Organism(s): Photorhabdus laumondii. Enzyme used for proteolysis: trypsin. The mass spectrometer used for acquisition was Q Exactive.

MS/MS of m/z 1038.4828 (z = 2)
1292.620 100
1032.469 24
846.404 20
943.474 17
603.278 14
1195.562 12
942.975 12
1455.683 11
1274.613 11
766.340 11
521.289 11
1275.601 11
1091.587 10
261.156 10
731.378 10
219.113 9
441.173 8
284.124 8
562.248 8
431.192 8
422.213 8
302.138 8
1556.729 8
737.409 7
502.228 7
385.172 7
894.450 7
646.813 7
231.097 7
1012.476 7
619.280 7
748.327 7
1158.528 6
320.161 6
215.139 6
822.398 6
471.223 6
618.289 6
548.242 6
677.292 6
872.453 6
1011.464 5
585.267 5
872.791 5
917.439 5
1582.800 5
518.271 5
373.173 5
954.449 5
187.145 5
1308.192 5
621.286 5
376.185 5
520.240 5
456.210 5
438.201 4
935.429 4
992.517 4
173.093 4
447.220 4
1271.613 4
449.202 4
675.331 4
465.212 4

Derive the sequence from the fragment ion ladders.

Precursor (2+) at m/z 1038.4828: neutral mass 2074.951 Da.

y ions in order from the C-terminus, measured from water plus a proton (19.018):
y2 261.156: +242.138 = a gap that may be E + L/I, or K + N (this step gives no order)
y3 376.185: +115.029 = perhaps D
y4 447.220: +71.035 = A
y5 562.248: +115.028 = D
y6 675.331: +113.083 = L/I
y7 822.398: +147.067 = F
y? 1195.562: +373.164 = an unresolved gap
y? 1292.620: +97.058 = P
y? 1455.683: +163.063 = Y
y? 1556.729: +101.046 = T
The last y ion falls 519.23 short of MH+, which corresponds to an unresolved gap

b series, N-terminal end first, starting from the mass of a proton (1.007):
b2 219.113: +218.106 = a gap that may be A + F (this step gives no order)
b3 320.161: +101.048 = T
b4 449.202: +129.041 = E
b5 520.240: +71.038 = A
b6 621.286: +101.046 = T

Reading, N- to C-terminus: [218.106 Da]TEATYP[373.164 Da]FLDA[115.029 Da][242.138 Da] (unresolved stretches are given as masses). I and L are not distinguished.

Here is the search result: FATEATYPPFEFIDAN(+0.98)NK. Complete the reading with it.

FA accounts for the 218.106 gap (calc. 218.106).
PFE accounts for the 373.164 gap (calc. 373.164).
N(+0.98) accounts for the 115.029 gap (calc. 115.027).
NK accounts for the 242.138 gap (calc. 242.138).
The peptide's calculated mass is 2074.952 Da.

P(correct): 85%
Alternative assignments: FATEATYPPFEFIDANN(+0.98)K, probability 15%
Peaks accounted for, assuming the first:
m/z 261.16: y2 +NK
m/z 376.19: y3 +N(+0.98)
m/z 447.22: y4 +A
m/z 562.25: y5 +D
m/z 675.33: y6 +I
m/z 822.40: y7 +F
m/z 1195.56: y10 +PFE
m/z 1292.62: y11 +P
m/z 646.81: y11++
m/z 1455.68: y12 +Y
m/z 1556.73: y13 +T
m/z 219.11: b2 +FA
m/z 320.16: b3 +T
m/z 449.20: b4 +E
m/z 520.24: b5 +A
m/z 621.29: b6 +T
m/z 1274.61: y11-H2O
m/z 1275.60: y11-NH3
m/z 431.19: b4-H2O
m/z 502.23: b5-H2O
m/z 603.28: b6-H2O
m/z 766.34: b7-H2O
m/z 173.09: internal AT
m/z 231.10: internal TE
m/z 284.12: internal ATE-H2O
m/z 302.14: internal ATE
m/z 373.17: internal ATEA
m/z 471.22: internal PPFE
m/z 618.29: internal PPFEF
m/z 731.38: internal PPFEFI